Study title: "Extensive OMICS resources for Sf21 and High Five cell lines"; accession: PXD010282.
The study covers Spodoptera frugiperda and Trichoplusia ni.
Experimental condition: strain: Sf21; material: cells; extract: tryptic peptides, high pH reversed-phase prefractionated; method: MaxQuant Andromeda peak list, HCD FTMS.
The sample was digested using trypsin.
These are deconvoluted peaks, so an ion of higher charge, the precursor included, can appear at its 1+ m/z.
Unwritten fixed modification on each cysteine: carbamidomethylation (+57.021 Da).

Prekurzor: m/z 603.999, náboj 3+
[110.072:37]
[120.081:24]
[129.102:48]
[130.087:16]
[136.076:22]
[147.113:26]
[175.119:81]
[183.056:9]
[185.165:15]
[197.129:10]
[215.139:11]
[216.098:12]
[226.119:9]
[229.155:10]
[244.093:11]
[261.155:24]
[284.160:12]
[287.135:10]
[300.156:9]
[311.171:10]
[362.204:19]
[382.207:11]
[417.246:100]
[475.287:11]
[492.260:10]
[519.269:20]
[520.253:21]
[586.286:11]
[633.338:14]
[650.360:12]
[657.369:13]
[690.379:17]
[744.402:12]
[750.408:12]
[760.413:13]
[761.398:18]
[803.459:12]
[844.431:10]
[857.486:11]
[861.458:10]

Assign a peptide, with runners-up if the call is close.
* QSLAHLQTQLNTLTNK, probability 0.99

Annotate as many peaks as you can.
imm H 110.072
y1-H2O 129.102
y1-NH3 130.087
y1 147.113
b2 216.098
y2 261.155
b3-H2O 311.171
y3 362.204
b4-H2O 382.207
y4 475.287
b5-H2O 519.269
b5-NH3 520.253
b6-NH3 633.338
b6 650.360
y6 690.379
b7-H2O 760.413
b7-NH3 761.398
y7 803.459
b8-H2O 861.458

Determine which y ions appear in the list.
y1, y2, y3, y4, y6 and y7.

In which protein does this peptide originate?
Gamma-taxilin (LOC118278092, A0A9R0ERB6, Spodoptera frugiperda), residues 408 to 423 (not unique: other genes encoding it, 1).